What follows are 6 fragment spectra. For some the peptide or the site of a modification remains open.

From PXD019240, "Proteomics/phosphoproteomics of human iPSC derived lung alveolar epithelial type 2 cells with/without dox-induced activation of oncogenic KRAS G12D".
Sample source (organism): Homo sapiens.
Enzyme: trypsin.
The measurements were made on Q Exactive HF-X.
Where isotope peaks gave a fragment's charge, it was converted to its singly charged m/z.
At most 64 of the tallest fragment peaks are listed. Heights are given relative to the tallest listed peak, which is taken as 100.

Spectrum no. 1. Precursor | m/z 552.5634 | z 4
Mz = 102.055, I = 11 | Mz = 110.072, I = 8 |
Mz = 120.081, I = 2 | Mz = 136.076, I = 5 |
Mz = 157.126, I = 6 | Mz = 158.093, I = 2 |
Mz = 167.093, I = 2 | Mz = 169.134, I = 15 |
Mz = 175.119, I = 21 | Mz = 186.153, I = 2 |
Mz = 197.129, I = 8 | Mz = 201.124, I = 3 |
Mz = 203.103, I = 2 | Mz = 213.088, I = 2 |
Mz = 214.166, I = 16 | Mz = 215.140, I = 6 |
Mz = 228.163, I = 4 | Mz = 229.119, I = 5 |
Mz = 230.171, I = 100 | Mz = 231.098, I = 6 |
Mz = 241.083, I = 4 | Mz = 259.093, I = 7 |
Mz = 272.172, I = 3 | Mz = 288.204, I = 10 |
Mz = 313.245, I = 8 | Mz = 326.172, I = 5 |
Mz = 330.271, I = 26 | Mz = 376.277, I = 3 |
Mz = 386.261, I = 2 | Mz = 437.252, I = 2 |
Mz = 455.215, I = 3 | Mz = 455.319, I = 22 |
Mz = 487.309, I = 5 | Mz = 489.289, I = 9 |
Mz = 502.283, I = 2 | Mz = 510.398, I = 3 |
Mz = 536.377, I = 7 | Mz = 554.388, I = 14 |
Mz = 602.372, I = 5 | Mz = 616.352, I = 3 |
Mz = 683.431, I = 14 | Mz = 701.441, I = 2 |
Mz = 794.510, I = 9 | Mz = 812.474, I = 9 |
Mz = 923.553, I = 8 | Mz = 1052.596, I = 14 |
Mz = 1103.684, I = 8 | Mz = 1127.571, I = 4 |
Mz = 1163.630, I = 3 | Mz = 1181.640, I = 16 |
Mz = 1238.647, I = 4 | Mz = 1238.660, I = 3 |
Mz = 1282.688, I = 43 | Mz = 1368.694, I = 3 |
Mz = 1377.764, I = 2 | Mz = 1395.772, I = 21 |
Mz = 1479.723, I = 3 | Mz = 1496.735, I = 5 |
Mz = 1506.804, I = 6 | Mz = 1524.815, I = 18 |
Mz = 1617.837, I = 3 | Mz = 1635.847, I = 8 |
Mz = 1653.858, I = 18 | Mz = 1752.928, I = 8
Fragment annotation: y1 +R 175.119 | y3 +YV 437.252 | y4 +K[+229.1629] 794.510 | y5 +E 923.553 | y6 +E 1052.596 | y7 +E 1181.640 | y8 +T 1282.688 | y9 +L 1395.772 | y10 +E 1524.815 | y11 +E 1653.858 | y12 +V 1752.928 | b2 +K[+229.1629]P 455.319 | b2 2+ 228.163 | b3 +V 554.388 | b4 +E 683.431 | b5 +E 812.474 | y1-NH3 158.093 | y7-H2O 1163.630 | y9-H2O 1377.764 | y10-H2O 1506.804 | y11-H2O 1635.847 | b3-H2O 536.377 | a1 330.271 | internal PV-CO 169.134 | internal PV 197.129 | internal VE-CO 201.124 | internal TE-CO 203.103 | internal TE-H2O 213.088 | internal LT 215.140 | internal VE 229.119 | internal TE 231.098 | internal EE-H2O 241.083 | internal EE 259.093 | internal PVE 326.172 | internal PVEE 455.215 | internal EK[+229.1629] 487.309 | internal EEK[+229.1629] 616.352 | imm. E 102.055 | imm. Y 136.076 | cleaved tag 230.171
Top hit: K[+229.1629]PVEELTEEEK[+229.1629]YVR, 85% or [+229.1629]-KPVEELTEEEK[+229.1629]YVR, 15%
Positional isomers that this scan does not fully resolve.
PTMs: a TMT 6/10/11-plex tag on K1 and a TMT 6/10/11-plex tag on K11 | From protein: Small ribosomal subunit protein uS7m (MRPS7, Q9Y2R9)

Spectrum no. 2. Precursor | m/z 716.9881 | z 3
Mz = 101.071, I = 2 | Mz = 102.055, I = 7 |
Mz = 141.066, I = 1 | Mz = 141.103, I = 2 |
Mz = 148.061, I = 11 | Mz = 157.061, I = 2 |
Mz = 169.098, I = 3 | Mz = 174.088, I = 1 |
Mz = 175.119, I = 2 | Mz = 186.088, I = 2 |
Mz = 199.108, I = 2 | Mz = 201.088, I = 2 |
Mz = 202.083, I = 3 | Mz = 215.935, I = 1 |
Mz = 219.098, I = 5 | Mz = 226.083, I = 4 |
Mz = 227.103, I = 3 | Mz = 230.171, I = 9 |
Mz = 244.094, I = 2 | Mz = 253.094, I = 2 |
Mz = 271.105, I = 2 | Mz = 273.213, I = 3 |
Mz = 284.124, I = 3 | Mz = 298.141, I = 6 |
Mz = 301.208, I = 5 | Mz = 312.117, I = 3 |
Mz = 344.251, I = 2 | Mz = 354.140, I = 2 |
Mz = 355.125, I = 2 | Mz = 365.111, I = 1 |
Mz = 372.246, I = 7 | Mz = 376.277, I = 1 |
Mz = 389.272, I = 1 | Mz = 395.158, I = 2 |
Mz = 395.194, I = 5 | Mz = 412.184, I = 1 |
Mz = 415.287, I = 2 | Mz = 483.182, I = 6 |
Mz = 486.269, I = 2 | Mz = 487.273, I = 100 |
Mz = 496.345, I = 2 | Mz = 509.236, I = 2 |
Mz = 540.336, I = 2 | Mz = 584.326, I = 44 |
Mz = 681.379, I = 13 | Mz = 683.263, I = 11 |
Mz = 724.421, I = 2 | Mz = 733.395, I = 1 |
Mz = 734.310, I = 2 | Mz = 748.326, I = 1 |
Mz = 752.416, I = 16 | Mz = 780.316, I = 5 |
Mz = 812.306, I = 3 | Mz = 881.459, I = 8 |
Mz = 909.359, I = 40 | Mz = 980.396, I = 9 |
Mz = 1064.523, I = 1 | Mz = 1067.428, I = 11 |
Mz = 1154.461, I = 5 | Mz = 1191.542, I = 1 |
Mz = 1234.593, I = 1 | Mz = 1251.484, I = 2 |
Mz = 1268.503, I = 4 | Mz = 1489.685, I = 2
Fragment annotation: nothing assigned
Top hit: no confident match

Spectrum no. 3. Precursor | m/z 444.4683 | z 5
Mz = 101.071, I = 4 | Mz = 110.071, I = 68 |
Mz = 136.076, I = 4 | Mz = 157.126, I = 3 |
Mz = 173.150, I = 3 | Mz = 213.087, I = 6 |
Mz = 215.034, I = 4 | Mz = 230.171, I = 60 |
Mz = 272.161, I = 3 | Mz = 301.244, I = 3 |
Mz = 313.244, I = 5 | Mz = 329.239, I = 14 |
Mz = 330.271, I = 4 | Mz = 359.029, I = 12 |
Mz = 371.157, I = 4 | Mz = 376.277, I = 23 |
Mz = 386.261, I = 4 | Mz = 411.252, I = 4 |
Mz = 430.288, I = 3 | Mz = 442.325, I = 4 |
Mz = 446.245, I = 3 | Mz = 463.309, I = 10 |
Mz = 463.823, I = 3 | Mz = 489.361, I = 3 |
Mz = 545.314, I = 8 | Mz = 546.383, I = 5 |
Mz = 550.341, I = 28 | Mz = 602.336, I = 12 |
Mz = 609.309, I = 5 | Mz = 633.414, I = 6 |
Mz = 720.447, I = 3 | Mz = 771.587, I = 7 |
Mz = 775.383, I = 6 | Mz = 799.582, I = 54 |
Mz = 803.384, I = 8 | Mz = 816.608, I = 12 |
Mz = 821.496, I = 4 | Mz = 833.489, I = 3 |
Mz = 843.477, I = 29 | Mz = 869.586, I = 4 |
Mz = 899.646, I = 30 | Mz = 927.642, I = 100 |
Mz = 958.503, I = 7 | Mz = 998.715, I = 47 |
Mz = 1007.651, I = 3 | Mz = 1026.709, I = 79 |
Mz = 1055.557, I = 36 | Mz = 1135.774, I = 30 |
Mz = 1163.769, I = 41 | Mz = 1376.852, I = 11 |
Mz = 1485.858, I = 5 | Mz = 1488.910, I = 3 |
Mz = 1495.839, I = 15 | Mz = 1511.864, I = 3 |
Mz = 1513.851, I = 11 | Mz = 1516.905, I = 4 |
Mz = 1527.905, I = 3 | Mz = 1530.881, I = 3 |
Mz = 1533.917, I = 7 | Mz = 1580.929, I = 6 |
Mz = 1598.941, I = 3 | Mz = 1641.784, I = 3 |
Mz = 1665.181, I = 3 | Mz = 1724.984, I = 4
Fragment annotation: y1 +K[+229.1629] 376.277 | y2 +S 463.309 | y3 +S 550.341 | y5 +GI 720.447 | y6 +T 821.496 | y6 2+ 411.252 | y7 +D[+21.9819] 958.503 | y8 +P 1055.557 | b1 +[+229.1629]-V 329.239 | b2 +L 442.325 | b3 +K[+229.1629] 799.582 | b4 +Q 927.642 | b5 +V 1026.709 | b6 +H 1163.769 | a1 301.244 | a3 771.587 | a4 899.646 | a5 998.715 | a6 1135.774 | internal TGI 272.161 | imm. Q 101.071 | imm. H 110.071 | cleaved tag 230.171
Top hit: [+229.1629]-VLK[+229.1629]QVHPDTGISSK[+229.1629] and a sodium ion in place of a proton (+21.982 Da), position not fixed by the fragments, 90%

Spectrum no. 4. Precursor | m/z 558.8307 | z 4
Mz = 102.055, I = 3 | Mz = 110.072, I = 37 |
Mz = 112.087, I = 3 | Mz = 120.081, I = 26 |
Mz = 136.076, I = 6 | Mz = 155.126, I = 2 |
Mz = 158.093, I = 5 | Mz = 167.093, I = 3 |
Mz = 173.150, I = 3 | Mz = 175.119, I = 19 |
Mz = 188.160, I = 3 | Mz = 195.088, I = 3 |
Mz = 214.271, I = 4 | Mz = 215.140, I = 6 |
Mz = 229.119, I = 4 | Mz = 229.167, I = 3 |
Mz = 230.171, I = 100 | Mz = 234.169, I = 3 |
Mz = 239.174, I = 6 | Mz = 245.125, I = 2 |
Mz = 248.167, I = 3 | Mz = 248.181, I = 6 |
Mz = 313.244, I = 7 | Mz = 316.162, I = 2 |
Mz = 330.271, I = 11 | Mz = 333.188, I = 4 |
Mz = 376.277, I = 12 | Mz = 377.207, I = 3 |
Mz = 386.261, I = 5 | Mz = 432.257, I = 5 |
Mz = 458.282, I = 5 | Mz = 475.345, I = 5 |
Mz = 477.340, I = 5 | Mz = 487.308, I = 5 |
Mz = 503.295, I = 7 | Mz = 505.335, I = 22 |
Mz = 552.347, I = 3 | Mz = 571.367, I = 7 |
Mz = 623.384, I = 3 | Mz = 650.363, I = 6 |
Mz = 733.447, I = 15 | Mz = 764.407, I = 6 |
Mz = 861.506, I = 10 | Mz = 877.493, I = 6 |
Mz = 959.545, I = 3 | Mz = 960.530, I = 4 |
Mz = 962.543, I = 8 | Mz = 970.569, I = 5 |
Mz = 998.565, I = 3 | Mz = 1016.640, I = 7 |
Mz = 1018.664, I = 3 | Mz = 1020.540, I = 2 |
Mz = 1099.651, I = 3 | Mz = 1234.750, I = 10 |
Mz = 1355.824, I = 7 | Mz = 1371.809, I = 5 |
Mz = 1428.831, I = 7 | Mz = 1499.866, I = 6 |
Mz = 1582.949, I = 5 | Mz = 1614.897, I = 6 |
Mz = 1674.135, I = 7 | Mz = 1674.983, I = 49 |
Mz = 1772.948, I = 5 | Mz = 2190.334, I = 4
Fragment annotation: y1 +R 175.119 | y3 +AS 333.188 | y4 +V 432.257 | y5 +A 503.295 | y6 +F 650.363 | y7 +N 764.407 | y8 +L 877.493 | y9 +K[+229.1629] 1234.750 | y10 +H 1371.809 | y11 +G 1428.831 | y12 +A 1499.866 | y13 +D 1614.897 | b2 +[+229.1629]-KF 505.335 | b4 +LD 733.447 | b6 +AG 861.506 | b7 +H 998.565 | b8 +K[+229.1629] 1355.824 | b10 +LN 1582.949 | y1-NH3 158.093 | y2-NH3 245.125 | y3-NH3 316.162 | a1 330.271 | a2 477.340 | a7 970.569 | internal GH-CO 167.093 | internal GH 195.088 | internal LD 229.119 | internal GHK[+229.1629] 552.347 | internal AGHK[+229.1629] 623.384 | imm. H 110.072 | imm. R-NH3 112.087 | imm. F 120.081 | cleaved tag 230.171
Top hit: [+229.1629]-KFLDAGHK[+229.1629]LNFAVASR, 95%
PTMs: a TMT 6/10/11-plex tag on the N-terminus and a TMT 6/10/11-plex tag on K8 | From protein: Protein disulfide-isomerase A3 (PDIA3, P30101)

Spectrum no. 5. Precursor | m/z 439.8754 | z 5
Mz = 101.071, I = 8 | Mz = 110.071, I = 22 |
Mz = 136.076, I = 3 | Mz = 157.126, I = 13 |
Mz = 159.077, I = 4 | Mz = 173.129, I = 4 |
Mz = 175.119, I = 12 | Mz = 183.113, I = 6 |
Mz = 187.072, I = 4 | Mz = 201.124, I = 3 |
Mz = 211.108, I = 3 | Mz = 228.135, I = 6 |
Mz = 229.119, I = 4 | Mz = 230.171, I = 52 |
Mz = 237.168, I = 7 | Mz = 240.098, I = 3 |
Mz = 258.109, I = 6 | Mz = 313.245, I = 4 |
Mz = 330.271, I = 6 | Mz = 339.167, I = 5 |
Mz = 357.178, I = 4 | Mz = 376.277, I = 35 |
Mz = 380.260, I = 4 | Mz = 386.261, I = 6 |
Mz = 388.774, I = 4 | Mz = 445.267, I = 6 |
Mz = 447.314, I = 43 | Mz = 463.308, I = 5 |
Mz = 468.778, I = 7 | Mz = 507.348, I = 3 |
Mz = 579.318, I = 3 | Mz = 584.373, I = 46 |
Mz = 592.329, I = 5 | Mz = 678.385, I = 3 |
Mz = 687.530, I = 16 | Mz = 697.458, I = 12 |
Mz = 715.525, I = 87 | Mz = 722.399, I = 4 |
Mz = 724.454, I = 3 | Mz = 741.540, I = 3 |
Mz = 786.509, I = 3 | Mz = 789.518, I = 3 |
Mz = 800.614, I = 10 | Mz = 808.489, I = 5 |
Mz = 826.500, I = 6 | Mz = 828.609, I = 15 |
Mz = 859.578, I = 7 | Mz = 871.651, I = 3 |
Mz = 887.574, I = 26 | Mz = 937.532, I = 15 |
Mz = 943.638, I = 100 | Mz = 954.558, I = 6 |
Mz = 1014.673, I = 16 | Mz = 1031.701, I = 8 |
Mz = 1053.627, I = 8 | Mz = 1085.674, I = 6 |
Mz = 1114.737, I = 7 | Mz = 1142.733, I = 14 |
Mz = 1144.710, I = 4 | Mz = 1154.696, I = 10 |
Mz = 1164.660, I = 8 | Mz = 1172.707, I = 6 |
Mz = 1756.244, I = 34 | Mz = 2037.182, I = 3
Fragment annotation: y1 +K[+229.1629] 376.277 | y2 +A 447.314 | y3 +H 584.373 | y4 +L 697.458 | y5 +E 826.500 | y6 +Q 954.558 | y7 +V 1053.627 | b2 +K[+229.1629]K[+229.1629] 715.525 | b3 +L 828.609 | b4 +D 943.638 | b5 +A 1014.673 | b6 +Q 1142.733 | y5-H2O 808.489 | y6-NH3 937.532 | y6-H2O 2+ 468.778 | y8-NH3 1164.660 | a1 330.271 | a2 687.530 | a3 800.614 | a6 1114.737 | internal DA-CO 159.077 | internal DA 187.072 | internal LD-CO 201.124 | internal QV 228.135 | internal LD 229.119 | internal QE-H2O 240.098 | internal QE 258.109 | internal VQE-H2O 339.167 | internal VQE 357.178 | imm. Q 101.071 | imm. H 110.071 | cleaved tag 230.171
Top hit: K[+229.1629]K[+229.1629]LDAQVQELHAK[+229.1629], 85% or [+229.1629]-KK[+229.1629]LDAQVQELHAK[+229.1629], 10%
Positional isomers that this scan does not fully resolve.
PTMs: a TMT 6/10/11-plex tag on K1, a TMT 6/10/11-plex tag on K2 and a TMT 6/10/11-plex tag on K13 | From protein: Myosin-10 (MYH10, P35580)

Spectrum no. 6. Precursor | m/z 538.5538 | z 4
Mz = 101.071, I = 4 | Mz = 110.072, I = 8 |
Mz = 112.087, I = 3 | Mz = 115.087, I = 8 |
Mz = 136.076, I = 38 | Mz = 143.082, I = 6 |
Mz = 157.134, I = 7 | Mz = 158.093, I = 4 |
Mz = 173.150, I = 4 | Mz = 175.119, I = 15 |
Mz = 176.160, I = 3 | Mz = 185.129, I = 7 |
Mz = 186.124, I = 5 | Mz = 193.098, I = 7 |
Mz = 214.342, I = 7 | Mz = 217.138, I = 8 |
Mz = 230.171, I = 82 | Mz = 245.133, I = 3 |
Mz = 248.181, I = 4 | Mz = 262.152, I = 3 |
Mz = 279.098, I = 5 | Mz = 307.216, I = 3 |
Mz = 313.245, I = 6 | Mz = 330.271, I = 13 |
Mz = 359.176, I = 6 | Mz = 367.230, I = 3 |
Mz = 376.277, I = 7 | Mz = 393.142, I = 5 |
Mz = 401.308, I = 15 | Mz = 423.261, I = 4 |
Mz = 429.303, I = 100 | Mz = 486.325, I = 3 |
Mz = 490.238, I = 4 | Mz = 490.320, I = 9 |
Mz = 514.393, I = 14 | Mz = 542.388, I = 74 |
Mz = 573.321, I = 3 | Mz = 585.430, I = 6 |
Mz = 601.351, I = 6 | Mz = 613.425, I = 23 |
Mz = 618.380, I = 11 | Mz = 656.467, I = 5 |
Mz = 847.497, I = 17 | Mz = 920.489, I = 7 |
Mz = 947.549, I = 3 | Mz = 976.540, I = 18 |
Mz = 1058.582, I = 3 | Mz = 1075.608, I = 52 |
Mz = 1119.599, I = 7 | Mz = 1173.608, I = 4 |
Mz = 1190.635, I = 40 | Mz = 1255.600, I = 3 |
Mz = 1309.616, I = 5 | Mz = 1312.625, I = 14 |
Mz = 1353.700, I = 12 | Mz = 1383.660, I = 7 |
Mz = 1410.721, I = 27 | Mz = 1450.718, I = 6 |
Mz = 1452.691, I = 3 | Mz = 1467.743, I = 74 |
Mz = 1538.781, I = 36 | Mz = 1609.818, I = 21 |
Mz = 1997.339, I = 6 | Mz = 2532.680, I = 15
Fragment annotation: y1 +R 175.119 | y2 +S 262.152 | y4 +NN 490.238 | y5 +K[+229.1629] 847.497 | y6 +E 976.540 | y7 +V 1075.608 | y8 +D 1190.635 | y9 +Y 1353.700 | y10 +G 1410.721 | y11 +G 1467.743 | y12 +A 1538.781 | y13 +A 1609.818 | b2 +[+229.1629]-KA 429.303 | b3 +L 542.388 | b4 +A 613.425 | b4 2+ 307.216 | y1-NH3 158.093 | y8-NH3 1173.608 | y11-NH3 1450.718 | b9-H2O 1058.582 | a1 330.271 | a2 401.308 | a3 514.393 | a4 585.430 | internal AA-CO 115.087 | internal AA 143.082 | internal AL-CO 157.134 | internal AL 185.129 | internal YD 279.098 | internal GGYD 393.142 | internal EK[+229.1629]N 601.351 | imm. R-NH3 112.087 | imm. Y 136.076 | cleaved tag 230.171
Top hit: [+229.1629]-KALAAGGYDVEK[+229.1629]NNSR, 99%
PTMs: a TMT 6/10/11-plex tag on the N-terminus and a TMT 6/10/11-plex tag on K12 | From protein: Histone H1.5 (H1-5, P16401)